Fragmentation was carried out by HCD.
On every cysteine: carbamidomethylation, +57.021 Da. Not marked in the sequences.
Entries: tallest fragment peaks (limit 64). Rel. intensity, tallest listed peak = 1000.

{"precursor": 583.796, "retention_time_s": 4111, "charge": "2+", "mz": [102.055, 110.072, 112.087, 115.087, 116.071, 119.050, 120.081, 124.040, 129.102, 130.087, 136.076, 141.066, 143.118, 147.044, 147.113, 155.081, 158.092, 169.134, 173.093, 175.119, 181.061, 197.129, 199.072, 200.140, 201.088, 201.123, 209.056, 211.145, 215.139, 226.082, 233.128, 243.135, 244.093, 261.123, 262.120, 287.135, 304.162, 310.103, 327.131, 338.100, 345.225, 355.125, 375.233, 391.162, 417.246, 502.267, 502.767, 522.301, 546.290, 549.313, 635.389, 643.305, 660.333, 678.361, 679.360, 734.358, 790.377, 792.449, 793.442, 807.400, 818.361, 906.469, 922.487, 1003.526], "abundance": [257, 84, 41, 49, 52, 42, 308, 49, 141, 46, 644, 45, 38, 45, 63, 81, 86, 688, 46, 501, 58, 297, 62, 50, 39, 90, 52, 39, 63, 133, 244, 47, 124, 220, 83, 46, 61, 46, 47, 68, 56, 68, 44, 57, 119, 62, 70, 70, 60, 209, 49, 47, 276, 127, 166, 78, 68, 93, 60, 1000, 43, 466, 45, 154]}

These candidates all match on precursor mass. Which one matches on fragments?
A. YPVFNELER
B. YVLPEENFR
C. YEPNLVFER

The answer is YPVFNELER, option A. Totals of matched b and y ions: 10 for A, 3 for B and 4 for C.

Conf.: confident, 99%
Marked peaks: 175.119: y1 +R | 304.162: y2 +E | 417.246: y3 +L | 546.290: y4 +E | 660.333: y5 +N | 807.400: y6 +F | 906.469: y7 +V | 1003.526: y8 +P | 502.267: y8^2 | 261.123: b2 +YP | 158.092: y1-NH3 | 287.135: y2-NH3 | 643.305: y5-NH3 | 790.377: y6-NH3 | 233.128: a2 | 169.134: internal PV-CO | 197.129: internal PV | 215.139: internal EL-CO | 226.082: internal NE-H2O | 243.135: internal EL | 244.093: internal NE | 262.120: internal FN | 391.162: internal FNE | 102.055: imm(E) | 112.087: imm(R-NH3) | 120.081: imm(F) | 136.076: imm(Y) | 502.767: y8^2 M+1